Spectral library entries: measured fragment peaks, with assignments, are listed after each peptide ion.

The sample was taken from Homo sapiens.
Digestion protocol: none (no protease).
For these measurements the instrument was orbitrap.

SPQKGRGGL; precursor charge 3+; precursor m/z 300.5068
129.103 ... 242
132.102 ... 100 y1
136.062 ... 19
139.087 ... 28
140.144 ... 19
143.118 ... 30
157.098 ... 179 a2
185.093 ... 36 b2
189.124 ... 19 y2
198.124 ... 133 int PQ-CO
223.109 ... 19
226.119 ... 203 int PQ
233.802 ... 38
239.151 ... 74
240.135 ... 72
257.125 ... 23
270.157 ... 30
282.052 ... 43
292.668 ... 104
294.185 ... 45 y6^2+
326.207 ... 59
327.198 ... 37
341.194 ... 98
346.184 ... 73
349.210 ... 361
349.702 ... 328 y7-NH3^2+
393.199 ... 36
402.247 ... 37 y4
424.231 ... 20
427.252 ... 21
428.275 ... 20
453.257 ... 29
456.269 ... 49
459.269 ... 622 y5
474.279 ... 170
539.306 ... 31
550.273 ... 26
556.333 ... 32
567.302 ... 146
570.337 ... 149 y6-NH3
584.328 ... 71
585.311 ... 191
587.364 ... 1000 y6
597.350 ... 35
599.282 ... 91
602.338 ... 135
636.358 ... 55 b6-H2O
652.391 ... 394
664.349 ... 262
669.421 ... 133
680.384 ... 25
681.376 ... 46
682.364 ... 45
697.412 ... 59
698.397 ... 271 y7-NH3
715.423 ... 820 y7
726.389 ... 62
749.444 ... 166
766.469 ... 690
768.410 ... 29 b8
777.438 ... 421
795.446 ... 44 y8-NH3
810.460 ... 26
812.475 ... 721 y8
Confidence: almost certain, 99%

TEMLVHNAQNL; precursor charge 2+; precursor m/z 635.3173
120.081 ... 292
129.103 ... 770
130.135 ... 136
132.102 ... 138 y1
133.086 ... 173
136.076 ... 375
140.071 ... 245
167.082 ... 60
168.066 ... 146
175.119 ... 74
185.093 ... 188
187.108 ... 113
200.140 ... 117
203.103 ... 964 a2
212.093 ... 169
217.138 ... 79
229.119 ... 167 y2-NH3
231.098 ... 1000 b2
237.136 ... 134
245.133 ... 64
246.146 ... 115 y2
252.110 ... 286
257.125 ... 62
257.258 ... 184
265.118 ... 68
281.198 ... 66
305.137 ... 62
317.146 ... 67
317.177 ... 66
323.148 ... 131 int HNA
331.166 ... 102
340.174 ... 56
350.220 ... 87 int LVH
351.178 ... 106 int VHN
362.139 ... 299 b3
421.207 ... 75
451.204 ... 127 int HNAQ
464.262 ... 59 int LVHN
475.224 ... 133 b4
481.260 ... 124 int MLVH
535.300 ... 87
550.277 ... 73
566.233 ... 195
595.303 ... 182
665.299 ... 66
666.344 ... 200
679.315 ... 82 y6-NH3
681.335 ... 58
683.363 ... 134
696.346 ... 100 y6
711.350 ... 130 b6
752.345 ... 85
778.391 ... 95 y7-NH3
779.385 ... 63
794.405 ... 190
797.401 ... 97 a7
825.397 ... 218 b7
843.422 ... 100
865.450 ... 147
896.432 ... 215 b8
909.428 ... 173
1022.518 ... 58 y9-NH3
1024.495 ... 55 b9
1139.519 ... 87
Confidence: almost certain, 99%

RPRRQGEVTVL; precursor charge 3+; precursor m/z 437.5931
120.081 ... 48
129.103 ... 70
132.102 ... 146 y1
136.076 ... 63
152.107 ... 13
157.109 ... 14
166.087 ... 12
173.129 ... 25
194.118 ... 110
226.192 ... 11
227.176 ... 28
228.160 ... 15
231.171 ... 19 y2
244.203 ... 15
249.160 ... 11
254.163 ... 10 b2
306.218 ... 13
307.203 ... 12
397.228 ... 11
420.289 ... 13
457.302 ... 22
518.296 ... 78
567.338 ... 10
629.306 ... 10
647.316 ... 71
647.504 ... 13
692.055 ... 10
734.416 ... 11 b6-NH3
751.445 ... 21 b6
760.416 ... 16
821.437 ... 28
835.466 ... 28
838.468 ... 39
852.494 ... 94 a7
863.461 ... 143 b7-NH3
880.487 ... 404 b7
906.399 ... 19
934.536 ... 58
951.561 ... 162 a8
962.530 ... 65 b8-NH3
979.558 ... 118 b8
993.560 ... 52
1003.547 ... 62
1008.582 ... 17
1010.592 ... 38
1019.551 ... 195
1020.568 ... 69
1036.579 ... 282
1036.608 ... 55
1045.568 ... 252
1052.609 ... 257 a9
1062.594 ... 1000 b9-H2O
1080.606 ... 202 b9
1090.626 ... 53
1107.652 ... 69
1109.658 ... 74
1118.620 ... 32
1134.653 ... 146
1151.678 ... 292 a10
1162.649 ... 26 b10-NH3
1179.676 ... 43 b10
1310.770 ... 36 p
Confidence: almost certain, 99%

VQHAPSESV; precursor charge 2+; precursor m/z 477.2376
129.103 ... 375
136.076 ... 153
141.103 ... 73
159.113 ... 441
165.055 ... 60
171.077 ... 36
181.109 ... 117 int HA-CO
182.082 ... 55
185.092 ... 68 int PS
187.108 ... 166 y2-H2O
199.072 ... 116 int SE-H2O
205.119 ... 801 y2
209.104 ... 569 int HA
211.108 ... 52 b2-NH3
217.083 ... 87 int SE
226.155 ... 37
228.135 ... 88 b2
249.099 ... 65
266.125 ... 106 int QH
276.109 ... 50
286.104 ... 36
294.120 ... 83
296.125 ... 68 int PSE-H2O
311.146 ... 40
313.187 ... 42
314.135 ... 87 int PSE
319.153 ... 43
320.136 ... 76
333.156 ... 38
337.163 ... 180 int QHA
347.183 ... 96 b3-H2O
365.158 ... 456
365.194 ... 1000 b3
375.180 ... 76 b7^2+
383.156 ... 68
385.171 ... 51 int APSE
393.189 ... 73 int HAPS
401.165 ... 97 int PSES
408.237 ... 146 a4
419.206 ... 62 b4-NH3
436.231 ... 861 b4
462.211 ... 118
500.236 ... 67 y5-H2O
503.237 ... 45
504.220 ... 72
518.246 ... 44 y5
519.291 ... 55
520.253 ... 37
522.231 ... 88
571.333 ... 44
575.294 ... 63
591.254 ... 50
592.322 ... 51 a6
602.306 ... 193 b6-H2O
620.316 ... 133 b6
632.278 ... 46
650.286 ... 37
703.353 ... 47
721.368 ... 61 a7
731.348 ... 77 b7-H2O
749.360 ... 158 b7
818.382 ... 99 b8-H2O
836.390 ... 85 b8
953.470 ... 70 p
Confidence: almost certain, 99%

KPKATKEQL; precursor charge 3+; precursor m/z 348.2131
120.081 ... 61
124.112 ... 98
129.103 ... 1000
130.050 ... 42
132.102 ... 226 y1
136.062 ... 181
136.076 ... 53
140.144 ... 43
170.118 ... 132
195.114 ... 117
197.129 ... 67
209.129 ... 68 b2-NH3
212.141 ... 47
226.156 ... 261 b2
230.151 ... 61
240.099 ... 43
242.024 ... 35
243.135 ... 79 y2-NH3
246.018 ... 76
254.162 ... 63
257.124 ... 59
277.830 ... 45
286.513 ... 50
297.193 ... 60 int PKA
301.189 ... 57 int KAT
302.197 ... 34
321.527 ... 35
330.158 ... 57
334.702 ... 97
352.212 ... 36
372.178 ... 41 y3-NH3
374.721 ... 38
383.236 ... 47 b7-H2O^2+
398.241 ... 48 int PKAT
400.731 ... 41 y7-NH3^2+
412.219 ... 61
429.283 ... 37 int KATK
430.232 ... 93 int ATKE
457.771 ... 74 y8^2+
500.276 ... 45 y4-NH3
517.300 ... 42 y4
526.337 ... 129 b5
540.316 ... 58
601.321 ... 43 y5-NH3
618.349 ... 85 y5
626.352 ... 53
637.369 ... 217
655.379 ... 66 int PKATKE
659.375 ... 84
672.351 ... 89
689.386 ... 153 y6
695.390 ... 70
744.357 ... 99
766.417 ... 49
783.426 ... 57
800.456 ... 121 y7-NH3
817.479 ... 133 y7
843.425 ... 145
851.499 ... 180
869.517 ... 81
879.495 ... 64
897.506 ... 220 y8-NH3
929.457 ... 105
930.526 ... 90
Confidence: almost certain, 98%

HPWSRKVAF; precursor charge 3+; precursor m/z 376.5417
120.081 ... 1000 imm. F
123.081 ... 68
125.071 ... 146
129.103 ... 224
132.102 ... 109
136.076 ... 192
155.071 ... 57
159.092 ... 83 imm. W
165.055 ... 48
166.087 ... 501 y1
169.086 ... 154
215.092 ... 64
235.120 ... 163 b2
237.124 ... 72 y2
247.217 ... 51
249.034 ... 113
256.145 ... 145
265.165 ... 63
267.160 ... 45
277.144 ... 52
284.140 ... 71
289.142 ... 90
317.126 ... 106
319.116 ... 67
341.160 ... 43
359.148 ... 73
363.155 ... 59
384.273 ... 49 int RKV
392.227 ... 47
499.275 ... 44
514.349 ... 50
527.274 ... 51 int PWSR
542.343 ... 93
544.302 ... 62
558.316 ... 97 int WSRK
604.284 ... 46
629.390 ... 80
646.389 ... 83
655.368 ... 315 int PWSRK
657.387 ... 47
700.428 ... 92
707.422 ... 379 y6
726.444 ... 451
728.421 ... 200
736.427 ... 293
746.432 ... 99
754.437 ... 248 int PWSRKV
772.483 ... 62
774.418 ... 127 b6-H2O
797.481 ... 338
825.475 ... 302
843.484 ... 204
845.491 ... 153
847.491 ... 67
863.502 ... 165
876.483 ... 43 y7-NH3
885.562 ... 375
893.502 ... 694 y7
916.527 ... 132
944.544 ... 189
962.531 ... 82 b8
990.553 ... 186 y8
998.649 ... 411
1063.603 ... 77
Confidence: almost certain, 99%